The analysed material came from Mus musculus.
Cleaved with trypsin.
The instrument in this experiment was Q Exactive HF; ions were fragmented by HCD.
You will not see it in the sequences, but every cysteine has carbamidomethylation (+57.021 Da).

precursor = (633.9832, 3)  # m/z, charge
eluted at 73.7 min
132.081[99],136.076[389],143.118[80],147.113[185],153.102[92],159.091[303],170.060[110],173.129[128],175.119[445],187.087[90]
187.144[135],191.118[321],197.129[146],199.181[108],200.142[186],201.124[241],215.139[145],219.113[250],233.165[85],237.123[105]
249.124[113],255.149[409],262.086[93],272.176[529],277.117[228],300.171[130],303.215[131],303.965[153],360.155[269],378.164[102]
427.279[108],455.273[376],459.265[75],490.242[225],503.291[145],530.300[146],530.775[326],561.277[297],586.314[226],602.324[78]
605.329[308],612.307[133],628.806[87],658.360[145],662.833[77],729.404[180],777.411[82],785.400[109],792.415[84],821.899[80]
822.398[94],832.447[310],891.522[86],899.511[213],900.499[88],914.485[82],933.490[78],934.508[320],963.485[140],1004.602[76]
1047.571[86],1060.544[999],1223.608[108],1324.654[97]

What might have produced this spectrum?
WLFETYPMSELAEKR (99%)

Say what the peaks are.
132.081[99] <?>,136.076[389] <Imm-Y>,143.118[80] <?>,147.113[185] <?>,153.102[92] <?>,159.091[303] <Imm-W>,170.060[110] <?>,173.129[128] <?>,175.119[445] <y1>,187.087[90] <?>
187.144[135] <?>,191.118[321] <?>,197.129[146] <?>,199.181[108] <?>,200.142[186] <?>,201.124[241] <?>,215.139[145] <?>,219.113[250] <?>,233.165[85] <?>,237.123[105] <?>
249.124[113] <?>,255.149[409] <?>,262.086[93] <?>,272.176[529] <a2>,277.117[228] <?>,300.171[130] <b2>,303.215[131] <y2>,303.965[153] <?>,360.155[269] <internal FET-H2O>,378.164[102] <internal FET>
427.279[108] <?>,455.273[376] <?>,459.265[75] <?>,490.242[225] <?>,503.291[145] <y4>,530.300[146] <?>,530.775[326] <y9^2+>,561.277[297] <?>,586.314[226] <?>,602.324[78] <?>
605.329[308] <?>,612.307[133] <y10^2+>,628.806[87] <?>,658.360[145] <?>,662.833[77] <y11^2+>,729.404[180] <?>,777.411[82] <?>,785.400[109] <?>,792.415[84] <?>,821.899[80] <?>
822.398[94] <?>,832.447[310] <y7>,891.522[86] <?>,899.511[213] <?>,900.499[88] <?>,914.485[82] <?>,933.490[78] <?>,934.508[320] <?>,963.485[140] <y8>,1004.602[76] <?>
1047.571[86] <?>,1060.544[999] <y9>,1223.608[108] <y10>,1324.654[97] <y11>

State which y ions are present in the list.
y1, y2, y4, y7, y8, y9, y10 and y11.

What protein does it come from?
Xin actin-binding repeat-containing protein 1 (Xirp1, O70373), residues 600 to 614.

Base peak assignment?
The identity of the m/z 1060.544 peak is y9: the last 9 residues (PMSELAEKR), charge 1+.